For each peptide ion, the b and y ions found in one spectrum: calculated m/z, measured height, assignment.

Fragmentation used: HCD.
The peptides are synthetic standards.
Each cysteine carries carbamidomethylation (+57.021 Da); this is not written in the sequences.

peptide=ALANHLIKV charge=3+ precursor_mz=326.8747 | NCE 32
118.086 55 y1
185.128 42 b2
246.181 100 y2
256.166 4 b3
305.208 32 y5 2+
359.265 21 y3
362.229 13 y6 2+
397.748 17 y7 2+
472.349 17 y4
507.267 4 b5
609.408 19 y5
723.451 6 y6
794.488 6 y7

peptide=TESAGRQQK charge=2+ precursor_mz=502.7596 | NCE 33
147.113 11 y1
231.098 37 b2
275.171 2 y2
318.130 7 b3
344.198 4 y6 2+
387.714 25 y7 2+
429.707 2 b8 2+
452.236 12 y8 2+
602.289 3 b6
616.353 22 y5
687.390 20 y6
730.348 3 b7
774.422 100 y7
858.406 6 b8
903.464 7 y8

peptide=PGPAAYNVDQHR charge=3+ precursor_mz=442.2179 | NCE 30
155.081 33 b2
175.119 35 y1
220.622 2 y3 2+
252.134 7 b3
278.135 5 y4 2+
312.178 18 y2
323.171 25 b4
327.670 6 y5 2+
384.691 6 y6 2+
394.208 68 b5
440.236 56 y3
466.223 9 y7 2+
501.741 11 y8 2+
537.260 12 y9 2+
555.263 100 y4
557.272 32 b6
585.786 18 y10 2+
614.297 19 y11 2+
671.315 14 b7
768.375 40 y6
885.410 2 b9
931.438 28 y7
1002.475 14 y8
1073.512 11 y9

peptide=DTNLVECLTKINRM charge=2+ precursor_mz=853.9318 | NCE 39
150.058 8 y1
217.082 32 b2
306.159 10 y2
331.125 100 b3
420.202 26 y3
444.209 49 b4
518.276 8 y8 2+
533.286 30 y4
543.277 8 b5
582.797 6 y9 2+
632.331 10 y10 2+
661.381 28 y5
672.320 4 b6
762.429 41 y6
875.513 29 y7
1035.544 58 y8
1164.586 79 y9
1263.655 49 y10

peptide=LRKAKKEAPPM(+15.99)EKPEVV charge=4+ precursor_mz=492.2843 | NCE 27
118.086 27 y1
217.155 4 y2
341.554 12 b9 3+
363.261 2 b6 2+
373.905 10 b10 3+
422.917 8 b11 3+
427.782 2 b7 2+
443.250 2 y4
463.301 11 b8 2+
465.931 2 b12 3+
508.629 3 b13 3+
511.827 5 b9 2+
540.980 1 b14 3+
583.994 56 b15 3+
597.419 2 b5
617.017 100 b16 3+
633.871 3 b11 2+
698.392 5 b12 2+
700.388 4 y6
762.440 4 b13 2+
847.423 2 y7
925.594 1 b8
944.476 1 y8

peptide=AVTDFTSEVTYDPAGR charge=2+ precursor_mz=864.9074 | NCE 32
171.113 17 b2
175.119 3 y1
232.140 3 y2
272.160 4 b3
303.178 1 y3
387.187 8 b4
400.230 100 y4
515.257 10 y5
534.256 4 b5
635.304 3 b6
678.321 10 y6
779.368 30 y7
851.378 1 b8
878.437 22 y8
1007.479 13 y9
1094.511 28 y10
1195.559 25 y11
1342.627 7 y12
1457.654 5 y13
1558.702 4 y14

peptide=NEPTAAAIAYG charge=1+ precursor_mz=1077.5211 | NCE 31
244.093 31 b2
341.146 15 b3
513.230 18 b5
584.267 41 b6
655.305 100 b7
768.389 36 b8
839.426 22 b9

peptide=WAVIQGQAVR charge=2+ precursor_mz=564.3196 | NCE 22
175.119 10 y1
258.124 100 b2
274.187 5 y2
329.685 3 y6 2+
345.224 7 y3
357.192 74 b3
386.227 4 y7 2+
435.761 19 y8 2+
470.276 20 b4
471.280 7 y9 2+
473.283 5 y4
530.305 56 y5
598.335 15 b5
655.356 2 b6
658.363 66 y6
771.447 69 y7
783.415 2 b7
854.452 2 b8
870.516 52 y8
941.553 12 y9
953.520 3 b9

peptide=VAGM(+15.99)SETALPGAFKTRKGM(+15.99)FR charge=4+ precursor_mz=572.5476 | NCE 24
171.113 11 b2
228.134 3 b3
375.170 3 b4
471.259 40 y12 3+
508.954 4 y13 3+
532.633 3 y14 3+
566.315 21 y15 3+
609.330 3 y16 3+
629.348 1 y10 2+
638.340 12 y17 3+
657.859 7 y11 2+
687.352 4 y18 3+
706.385 100 y12 2+
730.038 21 y20 3+
762.927 4 y13 2+
763.329 14 b8
798.446 7 y14 2+
848.969 7 y15 2+
876.413 3 b9
913.491 1 y16 2+
957.007 4 y17 2+

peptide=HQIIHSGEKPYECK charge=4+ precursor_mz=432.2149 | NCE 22
147.113 4 y1
266.125 11 b2
307.143 16 y2
315.180 43 b5 2+
348.655 36 y5 2+
358.696 9 b6 2+
376.537 4 b10 3+
379.209 20 b3
387.206 6 b7 2+
412.189 24 y10 3+
412.702 4 y6 2+
430.891 4 b11 3+
436.186 6 y3
449.884 3 y11 3+
451.728 11 b8 2+
473.905 10 b12 3+
487.578 9 y12 3+
492.293 38 b4
505.734 15 y8 2+
515.775 21 b9 2+
527.249 13 b13 3+
530.264 15 y13 3+
549.250 100 y9 2+
564.301 9 b10 2+
599.249 10 y4
617.780 21 y10 2+
629.352 2 b5
674.322 2 y11 2+
696.302 15 y5
710.354 2 b12 2+
824.397 2 y6
902.448 2 b8

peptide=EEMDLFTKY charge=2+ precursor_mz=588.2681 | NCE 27
182.081 39 y1
259.092 43 b2
310.176 61 y2
390.133 2 b3
411.224 56 y3
459.225 17 y7 2+
505.160 4 b4
558.292 100 y4
618.244 5 b5
671.376 52 y5
765.312 3 b6
786.403 76 y6
866.360 4 b7
917.444 77 y7
1046.486 8 y8

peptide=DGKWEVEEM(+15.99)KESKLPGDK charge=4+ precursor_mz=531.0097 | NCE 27
147.113 11 y1
208.611 33 y4 2+
265.153 11 y5 2+
301.151 6 b3
319.161 6 y3
372.716 28 y7 2+
383.538 6 y10 3+
416.214 100 y4
469.566 6 y12 3+
487.230 11 b4
502.589 17 y13 3+
529.298 17 y5
569.275 22 b14 3+
574.803 11 y10 2+
607.629 17 y15 3+
616.273 39 b5
639.324 17 y11 2+
658.975 11 b17 3+
689.303 11 b11 2+
703.845 28 y12 2+
715.341 11 b6
753.379 6 y13 2+
796.867 17 b13 2+
844.384 6 b7

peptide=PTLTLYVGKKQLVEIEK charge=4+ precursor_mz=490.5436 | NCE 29
147.113 23 y1
199.108 12 b2
276.155 11 y2
312.192 8 b3
389.239 9 y3
413.239 31 b4
424.262 22 y11 3+
478.617 22 y12 3+
481.297 2 b13 3+
493.798 9 y8 2+
516.312 5 y13 3+
518.282 27 y4
524.312 3 b14 3+
526.324 38 b5
549.994 6 y14 3+
557.845 6 y9 2+
586.356 100 y10 2+
587.689 12 y15 3+
605.021 3 b16 3+
615.366 9 b11 2+
617.350 12 y5
621.371 12 y16 3+
635.890 98 y11 2+
671.908 3 b12 2+
689.387 20 b6
717.422 42 y12 2+
730.435 6 y6
773.964 8 y13 2+
824.488 14 y14 2+
858.493 6 y7
986.588 5 y8

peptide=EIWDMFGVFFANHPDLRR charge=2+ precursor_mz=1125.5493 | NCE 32
175.119 24 y1
444.304 35 y3
544.240 6 b4
656.384 6 y5
853.933 100 y14 2+
1004.486 6 y16 2+
1061.028 12 y17 2+